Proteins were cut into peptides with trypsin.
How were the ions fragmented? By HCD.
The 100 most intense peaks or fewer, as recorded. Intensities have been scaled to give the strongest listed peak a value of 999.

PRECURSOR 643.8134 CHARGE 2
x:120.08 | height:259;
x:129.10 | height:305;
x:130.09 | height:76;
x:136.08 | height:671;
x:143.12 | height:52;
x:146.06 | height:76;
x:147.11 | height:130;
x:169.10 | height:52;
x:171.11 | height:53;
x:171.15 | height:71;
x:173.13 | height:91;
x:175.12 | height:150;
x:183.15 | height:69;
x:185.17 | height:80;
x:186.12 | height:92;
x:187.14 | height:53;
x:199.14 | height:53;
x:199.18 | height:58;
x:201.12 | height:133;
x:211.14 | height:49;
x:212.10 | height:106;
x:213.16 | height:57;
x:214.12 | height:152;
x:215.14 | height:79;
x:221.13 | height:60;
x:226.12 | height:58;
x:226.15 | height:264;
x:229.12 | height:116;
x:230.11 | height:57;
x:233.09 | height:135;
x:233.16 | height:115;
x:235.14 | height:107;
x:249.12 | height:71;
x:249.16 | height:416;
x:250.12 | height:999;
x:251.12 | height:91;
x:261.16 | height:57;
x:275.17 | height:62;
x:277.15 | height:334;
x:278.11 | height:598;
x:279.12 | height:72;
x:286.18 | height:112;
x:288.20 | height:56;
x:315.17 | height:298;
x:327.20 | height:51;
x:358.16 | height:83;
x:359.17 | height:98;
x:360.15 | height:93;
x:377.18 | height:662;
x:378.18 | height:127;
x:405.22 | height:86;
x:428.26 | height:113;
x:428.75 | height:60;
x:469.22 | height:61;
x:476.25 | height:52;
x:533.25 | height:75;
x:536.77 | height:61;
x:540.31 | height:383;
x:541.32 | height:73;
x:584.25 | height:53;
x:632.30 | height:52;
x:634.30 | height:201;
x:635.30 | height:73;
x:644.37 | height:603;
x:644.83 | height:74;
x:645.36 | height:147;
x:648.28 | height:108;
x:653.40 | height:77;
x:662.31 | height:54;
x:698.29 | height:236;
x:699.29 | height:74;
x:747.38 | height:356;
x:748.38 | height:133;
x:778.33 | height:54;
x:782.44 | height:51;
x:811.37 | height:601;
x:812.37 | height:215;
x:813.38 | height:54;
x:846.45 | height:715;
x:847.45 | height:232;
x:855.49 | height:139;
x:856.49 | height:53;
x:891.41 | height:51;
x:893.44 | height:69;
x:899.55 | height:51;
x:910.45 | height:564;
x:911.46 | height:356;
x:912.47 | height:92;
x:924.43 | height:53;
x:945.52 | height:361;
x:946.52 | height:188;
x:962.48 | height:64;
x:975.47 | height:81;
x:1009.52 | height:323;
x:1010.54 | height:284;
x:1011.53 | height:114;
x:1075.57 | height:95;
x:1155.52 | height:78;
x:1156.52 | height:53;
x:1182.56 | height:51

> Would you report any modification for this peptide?
The answer is yes: oxidation on M8.

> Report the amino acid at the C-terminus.
Arginine, written R.

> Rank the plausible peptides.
{"NYVVLNDM(+15.99)FR": "almost certain, 99%"}

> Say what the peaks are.
120.08 = immonium F, 136.08 = immonium Y, 175.12 = y1, 250.12 = a2, 251.12 = a2 iso1, 278.11 = b2, 279.12 = b2 iso1, 327.20 = int. VLN, 359.17 = b3-H2O, 360.15 = b3-NH3, 377.18 = b3, 378.18 = b3 iso1, 405.22 = y3-CH4SO, 469.22 = y3, 476.25 = b4, 584.25 = y4, 634.30 = y5-CH4SO, 635.30 = y5-CH4SO iso1, 698.29 = y5, 699.29 = y5 iso1, 747.38 = y6-CH4SO, 748.38 = y6-CH4SO iso1, 846.45 = y7-CH4SO, 847.45 = y7-CH4SO iso1, 910.45 = y7, 945.52 = y8-CH4SO, 946.52 = y8-CH4SO iso1, 1009.52 = y8